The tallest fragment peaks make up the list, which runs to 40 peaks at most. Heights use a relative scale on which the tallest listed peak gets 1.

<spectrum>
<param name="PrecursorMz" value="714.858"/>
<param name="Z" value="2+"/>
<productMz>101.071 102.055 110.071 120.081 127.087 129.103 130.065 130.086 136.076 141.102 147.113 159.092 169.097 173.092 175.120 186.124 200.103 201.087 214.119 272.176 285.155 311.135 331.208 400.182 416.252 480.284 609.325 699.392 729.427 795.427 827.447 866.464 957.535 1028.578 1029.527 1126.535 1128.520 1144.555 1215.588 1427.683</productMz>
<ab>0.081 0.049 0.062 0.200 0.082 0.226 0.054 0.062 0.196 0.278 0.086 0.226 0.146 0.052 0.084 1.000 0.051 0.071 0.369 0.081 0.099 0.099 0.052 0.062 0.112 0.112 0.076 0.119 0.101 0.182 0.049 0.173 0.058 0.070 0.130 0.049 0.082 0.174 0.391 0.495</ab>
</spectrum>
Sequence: NVADYASVESFVK
Chance of being right: 0.90
Mods: none
Chemical formula: C64H97N15O22
Theoretical neutral mass: 1427.6933 Da
Intensity explained: 59%
From protein: L-xylulose reductase (BJF96_g3324, A0A2J8C9H0)
Position in protein: 79-91
Neutral mass: 1427.701 Da
Explained peaks: 102.055: imm(E), 120.081: imm(F), 129.103: y1-H2O, 130.086: y1-NH3, 136.076: imm(Y), 147.113: y1, 186.124: a2, 214.119: b2, 285.155: b3, 400.182: b4, 480.284: y4, 609.325: y5, 795.427: y7, 866.464: y8, 1029.527: y9, 1126.535: y10-H2O, 1144.555: y10, 1215.588: y11

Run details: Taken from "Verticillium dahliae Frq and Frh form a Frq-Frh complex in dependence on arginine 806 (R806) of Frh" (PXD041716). Organism: Verticillium dahliae JR2. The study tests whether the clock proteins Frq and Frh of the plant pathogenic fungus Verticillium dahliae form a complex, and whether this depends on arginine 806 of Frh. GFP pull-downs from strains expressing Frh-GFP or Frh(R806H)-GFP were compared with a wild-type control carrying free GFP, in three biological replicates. Experimental condition: strain: JR2; material: mycelium; medium: simulated xylem medium; time: 2 days; extract: GFP pull-down eluate. The proteins were cleaved with trypsin. MS used: Q Exactive HF. Note that fragments of known charge are reported as if singly charged.